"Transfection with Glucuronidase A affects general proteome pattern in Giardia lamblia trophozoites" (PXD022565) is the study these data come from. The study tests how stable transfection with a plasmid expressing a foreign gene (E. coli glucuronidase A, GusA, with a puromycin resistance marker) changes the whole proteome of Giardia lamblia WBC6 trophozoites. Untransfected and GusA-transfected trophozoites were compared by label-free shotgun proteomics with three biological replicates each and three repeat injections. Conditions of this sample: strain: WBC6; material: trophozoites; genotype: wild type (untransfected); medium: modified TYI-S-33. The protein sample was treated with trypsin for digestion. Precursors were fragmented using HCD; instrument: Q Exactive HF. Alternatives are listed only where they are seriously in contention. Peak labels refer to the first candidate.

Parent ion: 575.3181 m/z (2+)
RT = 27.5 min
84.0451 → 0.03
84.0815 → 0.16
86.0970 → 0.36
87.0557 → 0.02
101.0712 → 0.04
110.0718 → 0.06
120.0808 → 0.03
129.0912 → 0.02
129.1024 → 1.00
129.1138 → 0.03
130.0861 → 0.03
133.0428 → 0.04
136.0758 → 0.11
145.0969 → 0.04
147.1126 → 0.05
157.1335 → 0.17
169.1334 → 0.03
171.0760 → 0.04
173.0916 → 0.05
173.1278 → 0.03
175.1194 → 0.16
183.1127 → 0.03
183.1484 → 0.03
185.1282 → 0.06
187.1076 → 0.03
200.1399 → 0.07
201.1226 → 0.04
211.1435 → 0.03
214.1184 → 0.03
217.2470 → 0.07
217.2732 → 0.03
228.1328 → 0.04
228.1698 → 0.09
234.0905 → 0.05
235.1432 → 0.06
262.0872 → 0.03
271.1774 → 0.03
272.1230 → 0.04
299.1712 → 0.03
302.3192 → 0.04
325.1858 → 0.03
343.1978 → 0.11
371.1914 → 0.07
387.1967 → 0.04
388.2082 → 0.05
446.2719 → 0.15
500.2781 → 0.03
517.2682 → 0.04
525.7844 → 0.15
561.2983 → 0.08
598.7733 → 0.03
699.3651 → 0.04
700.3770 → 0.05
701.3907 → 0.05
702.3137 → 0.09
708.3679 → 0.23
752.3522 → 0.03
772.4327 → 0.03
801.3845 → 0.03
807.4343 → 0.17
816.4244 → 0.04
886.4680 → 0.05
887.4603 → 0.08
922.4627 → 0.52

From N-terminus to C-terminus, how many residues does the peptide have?
10 residues long.

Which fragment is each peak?
y1 +R 175.1194
y4 +SAI 446.2719
y5 +D 561.2983
y6 +F 708.3679
y7 +V 807.4343
y8 +D 922.4627
y9^2 +K 525.7844
b2 +VK 228.1698
b3 +D 343.1978
y2-17 271.1774
y9-17^2 517.2682
b2-17 211.1435
b3-18 325.1858
b7-18^2 387.1967
internal AI-28 157.1335
internal AI 185.1282
immonium K-17 84.0815
immonium L/I 86.0970
immonium F 120.0808
immonium R 129.1138

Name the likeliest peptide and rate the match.
VKDVFDSAIR
Probability correct: 0.99